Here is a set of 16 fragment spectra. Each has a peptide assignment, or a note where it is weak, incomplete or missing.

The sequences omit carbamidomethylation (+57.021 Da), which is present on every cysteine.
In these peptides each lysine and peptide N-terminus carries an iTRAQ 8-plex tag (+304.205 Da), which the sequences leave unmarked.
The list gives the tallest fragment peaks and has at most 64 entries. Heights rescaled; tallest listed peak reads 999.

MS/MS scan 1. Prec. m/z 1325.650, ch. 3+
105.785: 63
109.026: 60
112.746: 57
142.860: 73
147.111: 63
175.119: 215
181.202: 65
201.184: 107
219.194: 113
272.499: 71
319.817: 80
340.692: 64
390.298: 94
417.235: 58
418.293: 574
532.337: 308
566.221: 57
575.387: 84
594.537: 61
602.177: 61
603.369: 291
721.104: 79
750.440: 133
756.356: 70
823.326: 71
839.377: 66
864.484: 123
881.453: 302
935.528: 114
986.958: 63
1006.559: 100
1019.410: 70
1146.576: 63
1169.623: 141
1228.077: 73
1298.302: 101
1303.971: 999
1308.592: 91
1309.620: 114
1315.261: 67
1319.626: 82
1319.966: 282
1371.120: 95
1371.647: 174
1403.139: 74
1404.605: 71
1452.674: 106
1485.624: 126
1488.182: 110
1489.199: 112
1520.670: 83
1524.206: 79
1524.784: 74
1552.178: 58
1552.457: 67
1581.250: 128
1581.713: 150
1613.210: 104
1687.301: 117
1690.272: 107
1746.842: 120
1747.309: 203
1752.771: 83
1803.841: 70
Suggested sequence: INAFNAAYGTESCVM(+15.99)SFIVNRPSNEPGFYLER picked at isotope +1 (65%) or INAFNAAYGTESCVM(+15.99)SFIVNRPSN(+0.98)EPGFYLER (10%) or INAFNAAYGTESCVMSFIVNRP(+15.99)SNEPGFYLER picked at isotope +1 (5%)
Fragment matches, assuming the first: 175.119 -> y1, 881.453 -> y7, 1403.139 -> y24 2+, 418.293 -> b1, 532.337 -> b2, 603.369 -> b3, 750.440 -> b4, 864.484 -> b5, 935.528 -> b6, 1006.559 -> b7, 1169.623 -> b8, 390.298 -> a1, 575.387 -> a3, 1303.971 -> precursor-CH4SO 3+, 1319.626 -> precursor-NH3 3+, 1319.966 -> precursor-NH3 3+ iso1

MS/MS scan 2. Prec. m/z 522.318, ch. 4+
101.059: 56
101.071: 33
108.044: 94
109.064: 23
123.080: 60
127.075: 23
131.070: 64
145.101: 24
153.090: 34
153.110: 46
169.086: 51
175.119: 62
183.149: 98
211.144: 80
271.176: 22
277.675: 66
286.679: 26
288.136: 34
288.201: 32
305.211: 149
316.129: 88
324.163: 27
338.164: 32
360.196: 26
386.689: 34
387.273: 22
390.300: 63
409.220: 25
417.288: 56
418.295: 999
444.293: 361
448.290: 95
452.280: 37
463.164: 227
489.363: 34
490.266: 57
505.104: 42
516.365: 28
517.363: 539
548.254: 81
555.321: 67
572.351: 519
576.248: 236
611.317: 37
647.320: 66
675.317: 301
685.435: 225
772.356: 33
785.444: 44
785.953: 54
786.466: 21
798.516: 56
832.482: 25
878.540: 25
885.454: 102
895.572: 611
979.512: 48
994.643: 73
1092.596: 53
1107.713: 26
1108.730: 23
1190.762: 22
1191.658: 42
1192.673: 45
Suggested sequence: IVPW(+31.99)M(+15.99)IVPLIQGVLR (85%)
Share of listed intensity explained: 80%; Backbone bonds with an ion: 13 of 14
Fragment matches: 175.119 -> y1, 288.201 -> y2, 387.273 -> y3, 444.293 -> y4, 572.351 -> y5, 286.679 -> y5 2+, 685.435 -> y6, 798.516 -> y7, 895.572 -> y8, 448.290 -> y8 2+, 994.643 -> y9, 1107.713 -> y10, 785.444 -> y13 2+, 418.295 -> b1, 517.363 -> b2, 832.482 -> b4, 979.512 -> b5, 1092.596 -> b6, 1191.658 -> b7, 271.176 -> y2-NH3, 555.321 -> y5-NH3, 878.540 -> y8-NH3, 1190.762 -> y11-CH4SO, 390.300 -> a1, 489.363 -> a2, 183.149 -> internal PL-CO, 211.144 -> internal PL, 288.136 -> internal PW(+31.99)-CO, 316.129 -> internal PW(+31.99), 360.196 -> internal M(+15.99)IV, 463.164 -> internal PW(+31.99)M(+15.99), 576.248 -> internal PW(+31.99)M(+15.99)I, 675.317 -> internal PW(+31.99)M(+15.99)IV, 101.071 -> imm(Q), 305.211 -> intact tag

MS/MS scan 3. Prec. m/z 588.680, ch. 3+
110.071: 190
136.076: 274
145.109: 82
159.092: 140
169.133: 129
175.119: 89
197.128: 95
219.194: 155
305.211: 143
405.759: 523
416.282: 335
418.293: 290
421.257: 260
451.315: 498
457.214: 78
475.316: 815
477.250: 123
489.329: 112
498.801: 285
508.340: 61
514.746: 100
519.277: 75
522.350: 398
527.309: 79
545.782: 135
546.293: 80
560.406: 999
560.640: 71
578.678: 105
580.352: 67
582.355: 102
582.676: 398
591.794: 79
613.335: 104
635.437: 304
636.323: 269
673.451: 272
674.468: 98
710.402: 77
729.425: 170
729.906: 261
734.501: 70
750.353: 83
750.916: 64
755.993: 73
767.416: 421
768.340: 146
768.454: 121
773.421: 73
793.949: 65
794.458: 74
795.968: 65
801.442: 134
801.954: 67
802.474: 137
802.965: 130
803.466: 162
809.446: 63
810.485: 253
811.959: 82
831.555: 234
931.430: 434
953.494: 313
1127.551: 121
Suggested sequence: IAALHWGGDSK picked at isotope +1 (99%)
Share of listed intensity explained: 30%; Backbone bonds with an ion: 8 of 10
Fragment matches: 451.315 -> y1, 710.402 -> y4, 767.416 -> y5, 953.494 -> y6, 477.250 -> y6 2+, 545.782 -> y7 2+, 418.293 -> b1, 489.329 -> b2, 673.451 -> b4, 405.759 -> b5 2+, 498.801 -> b6 2+, 527.309 -> b7 2+, 613.335 -> b9 2+, 110.071 -> imm(H), 159.092 -> imm(W), 305.211 -> intact tag

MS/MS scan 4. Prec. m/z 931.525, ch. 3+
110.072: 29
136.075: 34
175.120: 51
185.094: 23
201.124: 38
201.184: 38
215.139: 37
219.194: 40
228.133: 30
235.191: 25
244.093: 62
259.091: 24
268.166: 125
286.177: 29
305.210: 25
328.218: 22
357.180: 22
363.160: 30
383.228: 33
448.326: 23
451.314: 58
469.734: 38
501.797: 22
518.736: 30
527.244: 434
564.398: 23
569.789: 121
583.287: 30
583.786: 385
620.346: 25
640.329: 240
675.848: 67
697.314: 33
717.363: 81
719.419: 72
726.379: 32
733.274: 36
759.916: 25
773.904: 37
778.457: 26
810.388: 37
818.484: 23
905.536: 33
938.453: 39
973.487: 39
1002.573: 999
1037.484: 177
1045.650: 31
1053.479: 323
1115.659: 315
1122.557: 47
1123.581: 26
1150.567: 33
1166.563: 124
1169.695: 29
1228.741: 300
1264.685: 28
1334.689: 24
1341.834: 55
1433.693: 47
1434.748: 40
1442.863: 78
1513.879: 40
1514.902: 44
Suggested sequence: NM(+31.99)DLQDIIATLILPSVVVFAAGR (90%)
Share of listed intensity explained: 52%; Backbone bonds with an ion: 15 of 22
Fragment matches: 175.120 -> y1, 620.346 -> y6, 719.419 -> y7, 818.484 -> y8, 905.536 -> y9, 1002.573 -> y10, 501.797 -> y10 2+, 1115.659 -> y11, 1228.741 -> y12, 1341.834 -> y13, 1442.863 -> y14, 697.314 -> b3, 810.388 -> b4, 938.453 -> b5, 1053.479 -> b6, 1166.563 -> b7, 185.094 -> internal PS, 215.139 -> internal TL, 244.093 -> internal QD, 268.166 -> internal IAT-H2O, 286.177 -> internal IAT, 383.228 -> internal PSVV, 305.210 -> intact tag

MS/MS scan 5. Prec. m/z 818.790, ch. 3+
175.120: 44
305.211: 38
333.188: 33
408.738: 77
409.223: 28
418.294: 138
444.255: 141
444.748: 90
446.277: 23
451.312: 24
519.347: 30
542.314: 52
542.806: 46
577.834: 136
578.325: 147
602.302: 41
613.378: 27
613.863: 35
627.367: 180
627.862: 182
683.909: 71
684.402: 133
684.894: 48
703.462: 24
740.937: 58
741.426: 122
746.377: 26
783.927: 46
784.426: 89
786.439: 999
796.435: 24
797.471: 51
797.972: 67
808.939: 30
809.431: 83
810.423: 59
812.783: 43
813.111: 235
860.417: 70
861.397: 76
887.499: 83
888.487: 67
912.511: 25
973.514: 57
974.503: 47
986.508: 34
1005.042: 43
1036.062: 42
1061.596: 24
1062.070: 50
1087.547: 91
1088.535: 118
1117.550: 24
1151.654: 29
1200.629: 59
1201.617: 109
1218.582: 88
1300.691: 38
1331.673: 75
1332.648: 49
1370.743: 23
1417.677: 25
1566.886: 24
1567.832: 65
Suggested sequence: VFQHAPVAVLN(+0.98)LNDNALGTR (80%) or VFQHAPVAVLNLN(+0.98)DNALGTR (10%)
Positional isomers that this scan does not fully resolve.
Fragment matches, assuming the first: 175.120 -> y1, 333.188 -> y3, 446.277 -> y4, 746.377 -> y7, 860.417 -> y8, 973.514 -> y9, 1088.535 -> y10, 1201.617 -> y11, 1300.691 -> y12, 1567.832 -> y15, 784.426 -> y15 2+, 888.487 -> y17 2+, 408.738 -> b4 2+, 887.499 -> b5, 444.255 -> b5 2+, 542.314 -> b7 2+, 577.834 -> b8 2+, 627.367 -> b9 2+, 683.909 -> b10 2+, 741.426 -> b11 2+, 797.972 -> b12 2+, 912.511 -> b14 2+, 1005.042 -> b16 2+, 1061.596 -> b17 2+, 812.783 -> precursor-H2O 3+, 813.111 -> precursor-NH3 3+, 305.211 -> intact tag

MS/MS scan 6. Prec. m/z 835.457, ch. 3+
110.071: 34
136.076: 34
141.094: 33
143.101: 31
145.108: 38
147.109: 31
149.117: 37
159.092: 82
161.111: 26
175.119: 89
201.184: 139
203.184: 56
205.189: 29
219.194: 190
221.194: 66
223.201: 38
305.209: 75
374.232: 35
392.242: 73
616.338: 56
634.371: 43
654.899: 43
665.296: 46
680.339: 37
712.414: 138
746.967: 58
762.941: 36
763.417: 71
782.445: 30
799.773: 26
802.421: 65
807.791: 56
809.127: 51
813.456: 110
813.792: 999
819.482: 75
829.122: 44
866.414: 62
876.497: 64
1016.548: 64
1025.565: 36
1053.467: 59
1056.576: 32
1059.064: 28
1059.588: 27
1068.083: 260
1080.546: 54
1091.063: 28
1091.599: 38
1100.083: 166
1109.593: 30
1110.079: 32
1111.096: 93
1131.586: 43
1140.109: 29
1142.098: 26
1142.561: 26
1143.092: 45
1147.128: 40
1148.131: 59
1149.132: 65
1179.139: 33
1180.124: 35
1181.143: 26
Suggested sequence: SLEEIKDTLWSTAVM(+15.99)R picked at isotope +1 (98%)
Share of listed intensity explained: 47%; Backbone bonds with an ion: 11 of 15
Fragment matches: 175.119 -> y1, 680.339 -> y6, 866.414 -> y7, 1080.546 -> y9, 1056.576 -> y15 2+, 392.242 -> b1, 634.371 -> b3, 763.417 -> b4, 876.497 -> b5, 654.899 -> b6 2+, 712.414 -> b7 2+, 762.941 -> b8 2+, 819.482 -> b9 2+, 1091.599 -> b14 2+, 616.338 -> y6-CH4SO, 802.421 -> y7-CH4SO, 1016.548 -> y9-CH4SO, 813.792 -> precursor-CH4SO 3+, 829.122 -> precursor-H2O 3+, 159.092 -> imm(W)

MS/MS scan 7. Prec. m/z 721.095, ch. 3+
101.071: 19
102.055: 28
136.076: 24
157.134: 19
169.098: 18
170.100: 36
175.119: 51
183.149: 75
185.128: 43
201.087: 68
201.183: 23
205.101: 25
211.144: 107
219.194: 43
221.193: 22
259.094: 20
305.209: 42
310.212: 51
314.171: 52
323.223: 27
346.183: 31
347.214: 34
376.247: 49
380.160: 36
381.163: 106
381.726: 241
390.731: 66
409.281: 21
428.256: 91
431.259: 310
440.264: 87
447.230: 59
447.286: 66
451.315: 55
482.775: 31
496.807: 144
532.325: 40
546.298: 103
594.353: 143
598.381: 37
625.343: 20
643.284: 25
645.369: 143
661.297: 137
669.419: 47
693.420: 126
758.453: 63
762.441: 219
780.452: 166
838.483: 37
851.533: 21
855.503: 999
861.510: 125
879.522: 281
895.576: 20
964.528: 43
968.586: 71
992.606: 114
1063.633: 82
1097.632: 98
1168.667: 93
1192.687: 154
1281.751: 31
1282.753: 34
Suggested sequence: AAFVSVLAEIPLVVTGNR picked at isotope +1 (99%)
Share of listed intensity explained: 67%; Backbone bonds with an ion: 16 of 17
Fragment matches: 175.119 -> y1, 346.183 -> y3, 447.230 -> y4, 546.298 -> y5, 645.369 -> y6, 758.453 -> y7, 855.503 -> y8, 428.256 -> y8 2+, 968.586 -> y9, 1097.632 -> y10, 1168.667 -> y11, 1281.751 -> y12, 376.247 -> b1, 447.286 -> b2, 594.353 -> b3, 693.420 -> b4, 780.452 -> b5, 879.522 -> b6, 992.606 -> b7, 1192.687 -> b9, 838.483 -> y8-NH3, 762.441 -> b5-H2O, 861.510 -> b6-H2O, 851.533 -> a6, 157.134 -> internal LA-CO, 183.149 -> internal IP-CO, 185.128 -> internal LA, 201.087 -> internal AE, 211.144 -> internal IP, 310.212 -> internal PLV, 314.171 -> internal LAE, 409.281 -> internal PLVV, 102.055 -> imm(E), 1282.753 -> y12 iso1

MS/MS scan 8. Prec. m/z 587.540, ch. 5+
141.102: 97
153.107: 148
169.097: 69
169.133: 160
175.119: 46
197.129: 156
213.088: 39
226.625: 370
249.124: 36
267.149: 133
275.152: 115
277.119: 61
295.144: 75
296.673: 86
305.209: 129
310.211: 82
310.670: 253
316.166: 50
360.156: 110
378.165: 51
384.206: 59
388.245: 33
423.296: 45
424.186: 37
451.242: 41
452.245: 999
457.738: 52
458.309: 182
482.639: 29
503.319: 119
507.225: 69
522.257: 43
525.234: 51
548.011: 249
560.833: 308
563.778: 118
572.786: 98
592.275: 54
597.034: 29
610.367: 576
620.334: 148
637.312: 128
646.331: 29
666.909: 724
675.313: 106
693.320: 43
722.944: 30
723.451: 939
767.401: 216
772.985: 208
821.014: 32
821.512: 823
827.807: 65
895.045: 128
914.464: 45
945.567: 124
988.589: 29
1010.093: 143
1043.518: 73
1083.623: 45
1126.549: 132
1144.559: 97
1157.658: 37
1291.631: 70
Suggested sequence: M(+15.99)PAFFETFPVILVDKDGIIR picked at isotope +1 (99%)
Share of listed intensity explained: 81%; Backbone bonds with an ion: 15 of 19
Fragment matches: 175.119 -> y1, 458.309 -> y4, 503.319 -> y6 2+, 560.833 -> y7 2+, 610.367 -> y8 2+, 666.909 -> y9 2+, 723.451 -> y10 2+, 482.639 -> y10 3+, 772.985 -> y11 2+, 821.512 -> y12 2+, 548.011 -> y12 3+, 895.045 -> y13 2+, 597.034 -> y13 3+, 945.567 -> y14 2+, 1010.093 -> y15 2+, 1083.623 -> y16 2+, 827.807 -> y19 3+, 452.245 -> b1, 620.334 -> b3, 767.401 -> b4, 914.464 -> b5, 1043.518 -> b6, 1144.559 -> b7, 1291.631 -> b8, 1126.549 -> b7-H2O, 141.102 -> internal PA-CO, 169.097 -> internal PA, 169.133 -> internal PV-CO, 197.129 -> internal PV, 249.124 -> internal TF, 267.149 -> internal FF-CO, 277.119 -> internal FE, 295.144 -> internal FF, 310.211 -> internal PVI, 316.166 -> internal PAF, 360.156 -> internal FET-H2O, 378.165 -> internal FET, 423.296 -> internal PVIL, 424.186 -> internal FFE, 525.234 -> internal FFET, 592.275 -> internal PAFFE, 693.320 -> internal PAFFET, 305.209 -> intact tag

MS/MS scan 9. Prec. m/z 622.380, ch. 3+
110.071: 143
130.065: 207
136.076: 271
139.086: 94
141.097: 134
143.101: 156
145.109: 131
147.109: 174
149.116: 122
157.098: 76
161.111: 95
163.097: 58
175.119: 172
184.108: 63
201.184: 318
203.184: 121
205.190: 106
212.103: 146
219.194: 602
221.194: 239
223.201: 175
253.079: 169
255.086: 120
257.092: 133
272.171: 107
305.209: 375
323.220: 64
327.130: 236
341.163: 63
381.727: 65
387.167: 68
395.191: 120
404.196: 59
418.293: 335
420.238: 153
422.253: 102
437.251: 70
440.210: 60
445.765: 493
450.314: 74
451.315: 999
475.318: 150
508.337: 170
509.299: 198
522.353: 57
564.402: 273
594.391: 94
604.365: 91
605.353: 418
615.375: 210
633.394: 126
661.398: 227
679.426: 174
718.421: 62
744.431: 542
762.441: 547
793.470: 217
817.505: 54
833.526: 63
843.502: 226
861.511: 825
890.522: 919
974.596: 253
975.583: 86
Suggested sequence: LGWTVIPNN(+0.98)LK picked at isotope +1 (85%)
Share of listed intensity explained: 54%; Backbone bonds with an ion: 10 of 10
Fragment matches: 451.315 -> y1, 564.402 -> y2, 679.426 -> y3, 793.470 -> y4, 890.522 -> y5, 445.765 -> y5 2+, 418.293 -> b1, 475.318 -> b2, 661.398 -> b3, 762.441 -> b4, 861.511 -> b5, 974.596 -> b6, 437.251 -> y5-NH3 2+, 744.431 -> b4-H2O, 843.502 -> b5-H2O, 633.394 -> a3, 184.108 -> internal PN-CO, 212.103 -> internal PN, 327.130 -> internal PNN(+0.98), 440.210 -> internal IPNN(+0.98), 305.209 -> intact tag

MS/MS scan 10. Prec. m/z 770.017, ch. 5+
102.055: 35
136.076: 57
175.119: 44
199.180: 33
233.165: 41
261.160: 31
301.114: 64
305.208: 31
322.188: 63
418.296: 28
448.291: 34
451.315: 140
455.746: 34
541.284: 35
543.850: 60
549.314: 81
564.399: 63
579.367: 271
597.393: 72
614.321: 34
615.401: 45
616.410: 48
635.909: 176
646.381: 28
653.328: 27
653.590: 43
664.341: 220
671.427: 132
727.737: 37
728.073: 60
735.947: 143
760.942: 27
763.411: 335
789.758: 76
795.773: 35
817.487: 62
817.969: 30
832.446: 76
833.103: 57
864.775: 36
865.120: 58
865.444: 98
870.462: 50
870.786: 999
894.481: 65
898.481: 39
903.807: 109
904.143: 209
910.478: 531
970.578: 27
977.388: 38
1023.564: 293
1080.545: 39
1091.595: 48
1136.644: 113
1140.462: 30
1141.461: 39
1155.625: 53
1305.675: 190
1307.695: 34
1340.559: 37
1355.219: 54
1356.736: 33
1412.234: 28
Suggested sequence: ARVALTGLAIAEYFRDEEGQDVLLFVDNIFR picked at isotope +1 (99%)
Share of listed intensity explained: 76%; Backbone bonds with an ion: 20 of 30
Fragment matches: 175.119 -> y1, 322.188 -> y2, 549.314 -> y4, 664.341 -> y5, 763.411 -> y6, 910.478 -> y7, 455.746 -> y7 2+, 1023.564 -> y8, 1136.644 -> y9, 543.850 -> b8 2+, 579.367 -> b9 2+, 635.909 -> b10 2+, 671.427 -> b11 2+, 735.947 -> b12 2+, 817.487 -> b13 2+, 646.381 -> b15 3+, 727.737 -> b17 3+, 1155.625 -> b18 2+, 789.758 -> b19 3+, 832.446 -> b20 3+, 1305.675 -> b21 2+, 870.786 -> b21 3+, 1355.219 -> b22 2+, 903.807 -> b22 3+, 233.165 -> internal LF-CO, 261.160 -> internal LF, 301.114 -> internal GQD, 102.055 -> imm(E), 136.076 -> imm(Y), 728.073 -> b17 3+ iso1, 904.143 -> b22 3+ iso1

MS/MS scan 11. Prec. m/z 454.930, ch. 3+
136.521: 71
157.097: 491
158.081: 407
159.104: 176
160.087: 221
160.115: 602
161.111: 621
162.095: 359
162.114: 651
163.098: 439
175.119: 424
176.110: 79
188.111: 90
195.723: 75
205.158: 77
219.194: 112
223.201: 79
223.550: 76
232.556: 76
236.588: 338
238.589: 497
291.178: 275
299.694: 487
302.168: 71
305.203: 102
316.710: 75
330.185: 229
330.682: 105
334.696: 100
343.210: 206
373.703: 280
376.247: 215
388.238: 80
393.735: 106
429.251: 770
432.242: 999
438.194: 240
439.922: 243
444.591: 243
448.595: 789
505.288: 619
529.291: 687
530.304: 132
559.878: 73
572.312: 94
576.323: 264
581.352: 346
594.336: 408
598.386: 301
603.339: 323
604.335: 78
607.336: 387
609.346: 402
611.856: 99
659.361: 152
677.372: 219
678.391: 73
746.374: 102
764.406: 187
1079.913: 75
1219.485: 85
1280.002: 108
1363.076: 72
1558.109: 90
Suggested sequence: AEATSPGLRR picked at isotope +1 (99%)
Share of listed intensity explained: 35%; Backbone bonds with an ion: 6 of 9
Fragment matches: 175.119 -> y1, 598.386 -> y5, 299.694 -> y5 2+, 343.210 -> y6 2+, 393.735 -> y7 2+, 429.251 -> y8 2+, 376.247 -> b1, 505.288 -> b2, 576.323 -> b3, 677.372 -> b4, 764.406 -> b5, 594.336 -> b9 2+, 581.352 -> y5-NH3, 291.178 -> y5-NH3 2+, 334.696 -> y6-NH3 2+, 659.361 -> b4-H2O, 448.595 -> precursor-H2O 3+

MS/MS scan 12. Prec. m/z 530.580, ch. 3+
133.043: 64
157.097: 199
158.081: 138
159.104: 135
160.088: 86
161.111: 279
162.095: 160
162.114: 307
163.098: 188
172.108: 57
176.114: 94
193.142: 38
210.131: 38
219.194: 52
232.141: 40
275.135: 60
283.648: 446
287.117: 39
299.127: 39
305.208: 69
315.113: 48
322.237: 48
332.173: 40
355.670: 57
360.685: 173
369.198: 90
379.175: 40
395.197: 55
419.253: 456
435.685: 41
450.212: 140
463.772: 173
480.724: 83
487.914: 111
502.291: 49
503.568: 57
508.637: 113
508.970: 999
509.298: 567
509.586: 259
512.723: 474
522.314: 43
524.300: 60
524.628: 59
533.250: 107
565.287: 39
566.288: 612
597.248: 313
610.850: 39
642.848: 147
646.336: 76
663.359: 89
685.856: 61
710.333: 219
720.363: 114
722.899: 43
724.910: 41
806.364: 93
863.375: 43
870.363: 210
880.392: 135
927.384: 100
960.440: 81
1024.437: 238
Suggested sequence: NM(+15.99)PGCIMAM(+31.99)GR (55%) or NM(+15.99)PGCIM(+31.99)AMGR (35%)
Positional isomers that this scan does not fully resolve.
Fragment matches, assuming the first: 232.141 -> y2, 597.248 -> y5, 299.127 -> y5 2+, 710.333 -> y6, 355.670 -> y6 2+, 870.363 -> y7, 435.685 -> y7 2+, 927.384 -> y8, 1024.437 -> y9, 512.723 -> y9 2+, 419.253 -> b1, 566.288 -> b2, 720.363 -> b4, 880.392 -> b5, 502.291 -> b2-CH4SO, 863.375 -> b5-NH3, 315.113 -> internal PGC, 133.043 -> imm(C(cam))

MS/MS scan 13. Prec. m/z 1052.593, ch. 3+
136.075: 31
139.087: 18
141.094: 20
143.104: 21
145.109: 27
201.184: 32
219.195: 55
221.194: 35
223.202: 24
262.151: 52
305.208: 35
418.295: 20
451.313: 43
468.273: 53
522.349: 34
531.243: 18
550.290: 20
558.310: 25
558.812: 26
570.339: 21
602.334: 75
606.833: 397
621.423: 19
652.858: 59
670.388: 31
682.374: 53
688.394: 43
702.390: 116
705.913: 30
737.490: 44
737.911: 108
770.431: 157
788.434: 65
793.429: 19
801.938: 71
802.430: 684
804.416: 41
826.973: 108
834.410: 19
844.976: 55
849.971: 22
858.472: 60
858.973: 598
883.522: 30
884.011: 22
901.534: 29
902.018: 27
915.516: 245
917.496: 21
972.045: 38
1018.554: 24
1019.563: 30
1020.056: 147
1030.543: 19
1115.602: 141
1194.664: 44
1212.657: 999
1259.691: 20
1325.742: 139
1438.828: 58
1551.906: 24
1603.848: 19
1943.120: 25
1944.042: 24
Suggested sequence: KFGM(+15.99)DTVAELLLPPTIGLATAESR picked at isotope +1 (99%)
Share of listed intensity explained: 72%; Backbone bonds with an ion: 13 of 23
Fragment matches: 262.151 -> y2, 804.416 -> y8, 917.496 -> y9, 1018.554 -> y10, 1115.602 -> y11, 558.310 -> y11 2+, 1212.657 -> y12, 606.833 -> y12 2+, 1325.742 -> y13, 1438.828 -> y14, 1551.906 -> y15, 602.334 -> b5 2+, 652.858 -> b6 2+, 702.390 -> b7 2+, 737.911 -> b8 2+, 1603.848 -> b9, 802.430 -> b9 2+, 858.973 -> b10 2+, 915.516 -> b11 2+, 1943.120 -> b12, 972.045 -> b12 2+, 1194.664 -> y12-H2O, 793.429 -> b9-H2O 2+, 849.971 -> b10-H2O 2+, 558.812 -> y11 2+ iso1, 1019.563 -> y10 iso1

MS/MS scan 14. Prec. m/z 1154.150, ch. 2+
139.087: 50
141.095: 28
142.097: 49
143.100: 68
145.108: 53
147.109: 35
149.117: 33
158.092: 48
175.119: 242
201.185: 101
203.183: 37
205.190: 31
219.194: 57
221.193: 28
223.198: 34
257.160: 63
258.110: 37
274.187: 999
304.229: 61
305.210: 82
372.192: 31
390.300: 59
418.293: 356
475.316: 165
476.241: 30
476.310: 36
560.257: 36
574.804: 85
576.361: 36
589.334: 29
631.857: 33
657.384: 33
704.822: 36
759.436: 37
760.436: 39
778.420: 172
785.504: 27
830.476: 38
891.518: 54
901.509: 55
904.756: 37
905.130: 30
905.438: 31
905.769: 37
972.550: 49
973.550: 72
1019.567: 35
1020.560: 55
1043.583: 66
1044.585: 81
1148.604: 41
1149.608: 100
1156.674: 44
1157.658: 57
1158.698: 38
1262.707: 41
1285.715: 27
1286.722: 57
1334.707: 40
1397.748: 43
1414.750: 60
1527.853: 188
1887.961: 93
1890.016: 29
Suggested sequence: LGTSDLQ(+0.98)ELAAAAAVISDVR picked at isotope +2 (75%) or LGTSDLQELAAAAAVISDVR picked at isotope +3 (15%)
Either deamidation, or the instrument picked a heavier isotope.
Fragment matches, assuming the first: 175.119 -> y1, 274.187 -> y2, 476.241 -> y4, 589.334 -> y5, 759.436 -> y7, 830.476 -> y8, 901.509 -> y9, 972.550 -> y10, 1043.583 -> y11, 1156.674 -> y12, 1285.715 -> y13, 1414.750 -> y14, 1527.853 -> y15, 1887.961 -> y19, 418.293 -> b1, 475.316 -> b2, 576.361 -> b3, 778.420 -> b5, 891.518 -> b6, 1020.560 -> b7, 1149.608 -> b8, 158.092 -> y1-NH3, 257.160 -> y2-NH3, 372.192 -> y3-NH3, 1397.748 -> y14-NH3, 390.300 -> a1, 305.210 -> intact tag, 760.436 -> y7 iso1, 973.550 -> y10 iso1, 1044.585 -> y11 iso1, 1286.722 -> y13 iso1

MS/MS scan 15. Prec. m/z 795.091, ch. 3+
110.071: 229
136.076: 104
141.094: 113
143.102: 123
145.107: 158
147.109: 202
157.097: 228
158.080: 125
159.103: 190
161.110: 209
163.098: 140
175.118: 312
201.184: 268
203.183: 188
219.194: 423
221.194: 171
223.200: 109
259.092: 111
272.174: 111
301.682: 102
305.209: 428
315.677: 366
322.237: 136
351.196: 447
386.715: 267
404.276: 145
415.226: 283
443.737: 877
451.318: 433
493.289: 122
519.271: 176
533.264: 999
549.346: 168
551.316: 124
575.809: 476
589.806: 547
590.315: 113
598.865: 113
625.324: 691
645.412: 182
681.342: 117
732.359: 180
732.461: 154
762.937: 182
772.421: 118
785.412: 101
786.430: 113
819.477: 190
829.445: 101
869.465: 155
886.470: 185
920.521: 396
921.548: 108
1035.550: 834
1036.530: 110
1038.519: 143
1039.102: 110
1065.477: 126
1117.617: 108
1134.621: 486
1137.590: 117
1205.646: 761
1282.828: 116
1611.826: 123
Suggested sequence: no confident match

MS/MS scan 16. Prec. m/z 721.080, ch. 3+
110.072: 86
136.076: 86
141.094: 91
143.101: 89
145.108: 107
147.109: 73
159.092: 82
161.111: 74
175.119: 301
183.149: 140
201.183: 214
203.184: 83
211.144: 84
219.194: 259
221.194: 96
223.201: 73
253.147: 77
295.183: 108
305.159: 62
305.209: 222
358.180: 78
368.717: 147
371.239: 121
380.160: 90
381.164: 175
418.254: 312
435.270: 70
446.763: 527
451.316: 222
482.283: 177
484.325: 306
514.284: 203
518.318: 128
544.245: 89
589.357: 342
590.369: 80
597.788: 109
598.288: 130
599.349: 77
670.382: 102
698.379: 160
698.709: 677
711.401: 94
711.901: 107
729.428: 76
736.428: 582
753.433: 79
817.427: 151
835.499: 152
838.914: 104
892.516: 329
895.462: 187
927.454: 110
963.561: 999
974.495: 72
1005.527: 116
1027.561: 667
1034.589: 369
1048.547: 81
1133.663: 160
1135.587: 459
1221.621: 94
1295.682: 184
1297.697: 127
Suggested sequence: NVAFVGAAVPLM(+15.99)ADIPVR picked at isotope +1 (99%)
Share of listed intensity explained: 46%; Backbone bonds with an ion: 14 of 17
Fragment matches: 175.119 -> y1, 371.239 -> y3, 484.325 -> y4, 599.349 -> y5, 670.382 -> y6, 817.427 -> y7, 1027.561 -> y9, 514.284 -> y9 2+, 518.318 -> b2, 589.357 -> b3, 736.428 -> b4, 835.499 -> b5, 892.516 -> b6, 963.561 -> b7, 1034.589 -> b8, 1133.663 -> b9, 482.283 -> y9-CH4SO 2+, 183.149 -> internal PL-CO, 211.144 -> internal PL, 358.180 -> internal PLM(+15.99), 544.245 -> internal PLM(+15.99)AD

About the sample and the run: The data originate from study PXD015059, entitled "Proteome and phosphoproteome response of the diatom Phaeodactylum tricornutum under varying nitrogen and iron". The sample was prepared from Phaeodactylum tricornutum. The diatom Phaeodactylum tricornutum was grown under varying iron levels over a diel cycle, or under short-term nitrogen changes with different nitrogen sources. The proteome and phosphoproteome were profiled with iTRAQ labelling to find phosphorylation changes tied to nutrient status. Proteolytic enzyme: trypsin. MS/MS acquired on LTQ Orbitrap Velos.